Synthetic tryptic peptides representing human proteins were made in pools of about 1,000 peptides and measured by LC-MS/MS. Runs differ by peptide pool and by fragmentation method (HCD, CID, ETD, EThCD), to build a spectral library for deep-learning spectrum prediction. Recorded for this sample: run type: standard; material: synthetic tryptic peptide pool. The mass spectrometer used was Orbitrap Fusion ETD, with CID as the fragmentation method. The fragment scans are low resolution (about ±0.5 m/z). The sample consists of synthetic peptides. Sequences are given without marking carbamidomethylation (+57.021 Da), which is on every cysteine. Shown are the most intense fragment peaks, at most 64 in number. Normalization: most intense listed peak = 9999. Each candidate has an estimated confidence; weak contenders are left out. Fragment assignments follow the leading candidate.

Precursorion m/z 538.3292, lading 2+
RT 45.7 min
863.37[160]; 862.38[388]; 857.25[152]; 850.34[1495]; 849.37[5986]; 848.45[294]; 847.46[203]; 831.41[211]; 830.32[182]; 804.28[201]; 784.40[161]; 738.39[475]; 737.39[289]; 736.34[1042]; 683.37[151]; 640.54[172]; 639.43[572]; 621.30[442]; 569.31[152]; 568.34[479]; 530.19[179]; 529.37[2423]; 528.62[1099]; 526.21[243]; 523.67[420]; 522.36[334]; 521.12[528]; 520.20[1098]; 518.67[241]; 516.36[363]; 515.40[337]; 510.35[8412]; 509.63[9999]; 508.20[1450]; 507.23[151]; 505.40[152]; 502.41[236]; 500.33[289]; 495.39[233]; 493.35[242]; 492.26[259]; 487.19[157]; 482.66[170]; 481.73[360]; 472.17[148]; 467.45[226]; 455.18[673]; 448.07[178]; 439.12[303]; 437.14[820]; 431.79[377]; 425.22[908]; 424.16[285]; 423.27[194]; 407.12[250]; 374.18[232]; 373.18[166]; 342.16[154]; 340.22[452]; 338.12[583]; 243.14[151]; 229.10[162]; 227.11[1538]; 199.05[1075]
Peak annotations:
ion	m/z
y(2) +YR	338.12
y(3) +V	437.14
y(4) +A	508.20
y(6) +DL	736.34
y(7) +L	849.37
y(7)^2	425.22
y(8)^2 +I	481.73
b(2) +II	227.11
b(3) +L	340.22
b(4) +D	455.18
b(5) +L	568.34
b(6) +A	639.43
b(7) +V	738.39
y(7)-H2O	831.41
a(2)	199.05
precursor-H2O^2	529.37
b(5) M+1	569.31
b(6) M+1	640.54
y(6) M+1	737.39
y(7) M+1	850.34
Sequences that fit:
1) IILDLAVYR (0.99)
Theoretical neutral mass: 1074.6437 Da
Precursor error: +0.1 ppm
Backbone bonds with an ion: 7 of 8
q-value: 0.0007
Measured neutral mass: 1074.644 Da
Peptide ends: one end was not made by the enzyme